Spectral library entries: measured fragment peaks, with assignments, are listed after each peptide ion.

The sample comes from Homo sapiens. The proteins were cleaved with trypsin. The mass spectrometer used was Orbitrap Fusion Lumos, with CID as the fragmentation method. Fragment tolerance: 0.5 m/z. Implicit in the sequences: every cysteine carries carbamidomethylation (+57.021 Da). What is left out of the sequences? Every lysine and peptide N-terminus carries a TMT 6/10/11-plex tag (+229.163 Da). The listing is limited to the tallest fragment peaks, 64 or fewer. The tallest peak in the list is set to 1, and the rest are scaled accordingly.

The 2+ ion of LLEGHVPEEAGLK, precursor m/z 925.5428
376.25=0.175 [y1]
457.36=0.130
485.41=0.090
585.53=0.279 [b3]
586.50=0.082 [b3 13C]
597.92=0.112
604.76=0.095
642.42=0.172 [b4]
727.34=0.175
741.25=0.099
745.43=0.092
746.61=0.144 [y5]
747.45=0.083 [y5 13C]
751.64=0.081
752.64=0.187
779.41=0.243 [b5]
780.48=0.182
781.50=0.118
795.10=0.107
802.19=0.108
824.86=0.089
830.23=0.086
833.52=0.095
845.02=0.091
847.60=0.126
852.27=0.088
878.61=0.840 [b6]
879.49=0.546 [b6 13C]
880.56=0.109
882.95=0.165
887.67=0.084
889.26=0.112
893.58=0.100
895.09=0.166
895.95=0.109
898.69=0.156
901.53=0.069
904.72=0.298
908.09=0.140
914.97=0.155
916.85=0.163 [precursor-H2O++]
963.34=0.113
972.58=0.847 [y7]
973.65=1.000
991.53=0.110
992.57=0.071
997.28=0.122
1028.17=0.176
1061.80=0.198
1070.52=0.112
1071.69=0.170 [y8]
1072.69=0.214
1104.46=0.169 [b8]
1118.41=0.077
1206.87=0.208
1209.65=0.120
1234.73=0.078
1265.71=0.147 [y10]
1266.79=0.227
1278.59=0.112
1304.76=0.076 [b10]
1311.68=0.099
1395.74=0.155
1508.96=0.075
How sure: almost certain

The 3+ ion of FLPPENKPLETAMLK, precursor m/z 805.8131
376.32=0.070 [y1]
377.22=0.135 [b1]
415.72=0.034
462.35=0.041 [a2]
464.16=0.084
490.33=0.267 [b2]
491.22=0.042 [b2 13C]
578.30=0.043
620.30=0.035
629.16=0.044
643.12=0.146 [b7++]
670.60=0.088
719.72=0.034
730.97=0.035
746.46=0.038
747.82=0.040
748.63=0.054
753.61=0.032
765.32=0.049
773.77=0.079
774.99=0.039
779.40=0.035
784.28=0.105
785.44=0.049
788.55=0.043
790.25=0.037
791.18=0.043
792.28=0.075
793.37=0.065
794.51=0.034
795.48=0.037 [b5-H2O]
797.32=0.131
872.31=0.032
877.34=0.032
884.71=0.037
888.69=0.053
890.68=0.043
899.09=0.055
911.16=0.039
914.90=0.039
915.65=0.087
919.88=0.039
921.43=0.034 [y6]
927.23=0.032
954.82=0.042
955.55=0.044
956.44=0.057
963.87=1.000 [y13++ or b13++]
964.76=0.115
972.32=0.044
1015.74=0.052
1020.38=0.156 [y14++]
1021.29=0.076
1022.54=0.037
1091.85=0.035
1093.99=0.114
1094.67=0.040
1107.67=0.038
1122.64=0.034
1129.80=0.267
1130.76=0.215
1131.71=0.188
1132.68=0.056
1148.48=0.061
How sure: almost certain